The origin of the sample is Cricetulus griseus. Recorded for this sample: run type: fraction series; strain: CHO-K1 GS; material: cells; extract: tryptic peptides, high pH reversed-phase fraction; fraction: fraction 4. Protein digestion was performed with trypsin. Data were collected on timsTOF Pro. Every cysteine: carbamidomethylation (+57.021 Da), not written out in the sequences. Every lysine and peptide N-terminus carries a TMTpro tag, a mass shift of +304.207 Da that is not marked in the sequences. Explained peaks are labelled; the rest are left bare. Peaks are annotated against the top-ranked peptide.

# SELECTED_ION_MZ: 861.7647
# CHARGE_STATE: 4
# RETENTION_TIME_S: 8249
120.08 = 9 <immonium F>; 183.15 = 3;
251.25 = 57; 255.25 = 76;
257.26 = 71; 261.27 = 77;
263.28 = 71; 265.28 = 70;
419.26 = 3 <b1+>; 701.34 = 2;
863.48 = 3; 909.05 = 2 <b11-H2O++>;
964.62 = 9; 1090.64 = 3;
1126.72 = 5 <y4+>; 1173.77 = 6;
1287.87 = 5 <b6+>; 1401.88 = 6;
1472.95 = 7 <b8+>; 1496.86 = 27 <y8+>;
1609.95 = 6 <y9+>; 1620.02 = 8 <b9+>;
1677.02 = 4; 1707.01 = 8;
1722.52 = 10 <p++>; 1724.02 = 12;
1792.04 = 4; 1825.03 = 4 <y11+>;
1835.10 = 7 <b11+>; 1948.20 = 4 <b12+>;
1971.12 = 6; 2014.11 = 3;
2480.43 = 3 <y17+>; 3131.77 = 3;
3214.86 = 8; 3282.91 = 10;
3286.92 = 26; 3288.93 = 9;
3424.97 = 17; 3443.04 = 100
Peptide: NIKPLLNAFSQLPGSENEKK - 90%
Mass error: +0.1 ppm
Explained intensity: 13%
Bonds covered: 8 of 19
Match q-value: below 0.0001
Precursor neutral mass: 3443.030 Da
Order taken from the database: I2-K3, P4-L6, N7-A8, S10-Q11, P13-E16, N17-K20